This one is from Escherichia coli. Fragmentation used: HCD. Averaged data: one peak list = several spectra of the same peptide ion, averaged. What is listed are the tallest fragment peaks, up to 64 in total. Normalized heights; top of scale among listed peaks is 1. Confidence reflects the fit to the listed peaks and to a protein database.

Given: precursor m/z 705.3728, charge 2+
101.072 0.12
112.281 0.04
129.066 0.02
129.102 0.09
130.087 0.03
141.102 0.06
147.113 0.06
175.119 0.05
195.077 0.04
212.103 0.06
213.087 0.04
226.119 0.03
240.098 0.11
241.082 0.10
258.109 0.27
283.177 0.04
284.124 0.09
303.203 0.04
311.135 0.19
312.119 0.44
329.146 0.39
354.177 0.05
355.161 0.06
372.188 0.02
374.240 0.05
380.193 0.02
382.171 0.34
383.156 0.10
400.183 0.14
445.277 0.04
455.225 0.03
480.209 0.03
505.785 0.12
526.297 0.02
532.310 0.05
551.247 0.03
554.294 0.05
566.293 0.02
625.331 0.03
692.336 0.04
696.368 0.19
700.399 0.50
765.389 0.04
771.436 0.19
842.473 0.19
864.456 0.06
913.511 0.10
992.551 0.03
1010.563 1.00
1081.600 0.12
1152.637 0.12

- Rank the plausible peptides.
    QEAAPAAAPASAAGVK (99%)

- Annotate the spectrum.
  101.072: a1
129.066: int AG
129.102: y1-18
130.087: y1-17
147.113: y1
240.098: b2-18
241.082: b2-17
258.109: b2
303.203: y3
311.135: b3-18
312.119: b3-17
329.146: b3
372.188: a4
374.240: y4
382.171: b4-18
383.156: b4-17
400.183: b4
445.277: y5
455.225: int PASAAG
480.209: b5-17
505.785: y12^2+
532.310: y6
551.247: b6-17
692.336: b8-18
696.368: p-18^2+
700.399: y8
771.436: y9
842.473: y10
913.511: y11
992.551: y12-18
1010.563: y12
1081.600: y13
1152.637: y14

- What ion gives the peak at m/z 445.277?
  The peak at m/z 445.277 is assigned to y5, which represents the last 5 residues (AAGVK), charge 1+.